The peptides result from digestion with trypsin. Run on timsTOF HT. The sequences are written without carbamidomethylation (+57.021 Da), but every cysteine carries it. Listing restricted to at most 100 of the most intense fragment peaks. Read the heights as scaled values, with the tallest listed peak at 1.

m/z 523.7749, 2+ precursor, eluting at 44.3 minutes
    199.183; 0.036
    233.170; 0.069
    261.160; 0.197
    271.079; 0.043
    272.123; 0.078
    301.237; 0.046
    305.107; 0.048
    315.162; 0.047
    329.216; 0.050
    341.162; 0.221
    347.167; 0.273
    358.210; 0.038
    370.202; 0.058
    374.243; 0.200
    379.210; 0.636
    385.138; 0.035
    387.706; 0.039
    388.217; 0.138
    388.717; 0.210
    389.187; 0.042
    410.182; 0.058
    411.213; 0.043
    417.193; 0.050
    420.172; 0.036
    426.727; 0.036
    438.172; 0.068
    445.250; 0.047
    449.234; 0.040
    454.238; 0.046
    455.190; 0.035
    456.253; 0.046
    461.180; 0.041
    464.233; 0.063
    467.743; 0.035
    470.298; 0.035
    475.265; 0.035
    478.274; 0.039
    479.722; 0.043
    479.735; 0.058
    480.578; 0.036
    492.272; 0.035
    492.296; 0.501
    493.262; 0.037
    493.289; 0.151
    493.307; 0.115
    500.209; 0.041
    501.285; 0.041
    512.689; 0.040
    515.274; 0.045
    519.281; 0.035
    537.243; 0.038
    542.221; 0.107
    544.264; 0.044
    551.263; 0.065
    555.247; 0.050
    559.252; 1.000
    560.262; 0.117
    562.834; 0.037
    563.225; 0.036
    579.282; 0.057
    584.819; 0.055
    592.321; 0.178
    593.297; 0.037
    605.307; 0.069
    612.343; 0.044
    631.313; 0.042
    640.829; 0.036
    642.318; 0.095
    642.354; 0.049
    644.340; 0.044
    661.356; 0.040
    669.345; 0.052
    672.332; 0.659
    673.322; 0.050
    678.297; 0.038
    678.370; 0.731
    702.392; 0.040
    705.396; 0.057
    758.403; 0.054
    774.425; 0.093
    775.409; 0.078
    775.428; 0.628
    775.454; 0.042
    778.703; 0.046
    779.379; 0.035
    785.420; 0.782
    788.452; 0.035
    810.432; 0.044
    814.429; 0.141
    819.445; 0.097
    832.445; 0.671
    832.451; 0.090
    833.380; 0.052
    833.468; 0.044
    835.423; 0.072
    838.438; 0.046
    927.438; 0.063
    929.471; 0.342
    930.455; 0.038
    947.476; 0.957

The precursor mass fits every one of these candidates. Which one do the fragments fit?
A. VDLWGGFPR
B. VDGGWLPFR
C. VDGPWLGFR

C, peptide VDGPWLGFR. In terms of matched b and y ions, the counts are 2 for A, 5 for B and 9 for C.

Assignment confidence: 0.99
Fragment ions: 947.476: y8, 678.370: y5, 832.445: y7, 379.210: y3, 775.428: y6, 492.296: y4, 929.471: y8-18, 341.162: GPW internal, 388.217: y6^2, 272.123: b3, 758.403: y6-17, 555.247: b5, 661.356: y5-17, 537.243: b5-18, 930.455: y8-17, 475.265: y4-17